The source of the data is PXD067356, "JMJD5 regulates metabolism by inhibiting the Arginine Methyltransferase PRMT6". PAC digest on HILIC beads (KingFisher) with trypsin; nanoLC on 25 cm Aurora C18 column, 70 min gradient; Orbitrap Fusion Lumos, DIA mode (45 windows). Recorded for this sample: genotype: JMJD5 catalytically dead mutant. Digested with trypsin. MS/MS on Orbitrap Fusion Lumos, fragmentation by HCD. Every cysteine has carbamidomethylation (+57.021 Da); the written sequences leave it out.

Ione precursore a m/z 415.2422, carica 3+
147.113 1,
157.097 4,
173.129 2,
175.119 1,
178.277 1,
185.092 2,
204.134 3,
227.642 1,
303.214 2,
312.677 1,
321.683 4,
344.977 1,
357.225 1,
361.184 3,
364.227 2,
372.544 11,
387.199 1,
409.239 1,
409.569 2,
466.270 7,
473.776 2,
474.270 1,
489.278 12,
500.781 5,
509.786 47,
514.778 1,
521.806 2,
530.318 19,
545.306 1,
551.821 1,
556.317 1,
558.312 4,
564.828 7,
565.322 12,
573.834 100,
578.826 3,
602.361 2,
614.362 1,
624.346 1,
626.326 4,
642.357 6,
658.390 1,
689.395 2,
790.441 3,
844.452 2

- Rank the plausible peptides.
  PSLRTSIGERK
Reliability: 90%

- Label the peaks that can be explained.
  147.113 [y(1)], 157.097 [a(2)], 185.092 [b(2)], 227.642 [b(4)++], 303.214 [y(2)], 312.677 [b(6)-H2O++], 321.683 [b(6)++], 357.225 [internal-SLR], 409.239 [precursor-H2O+++], 409.569 [precursor-NH3+++], 473.776 [y(8)++], 489.278 [y(4)], 521.806 [y(9)-NH3++], 530.318 [y(9)++], 564.828 [y(10)-H2O++], 565.322 [y(10)-NH3++], 573.834 [y(10)++], 602.361 [y(5)], 614.362 [a(6)], 624.346 [b(6)-H2O], 642.357 [b(6)], 689.395 [y(6)], 790.441 [y(7)]

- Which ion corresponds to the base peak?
  m/z 573.834 is assigned as y(10)++, that is, the last 10 residues (SLRTSIGERK), charge 2+.

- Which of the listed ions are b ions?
  b2, b4 and b6.

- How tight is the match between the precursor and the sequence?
  The m/z should be 415.2421 in theory, so the error is +0.3 ppm.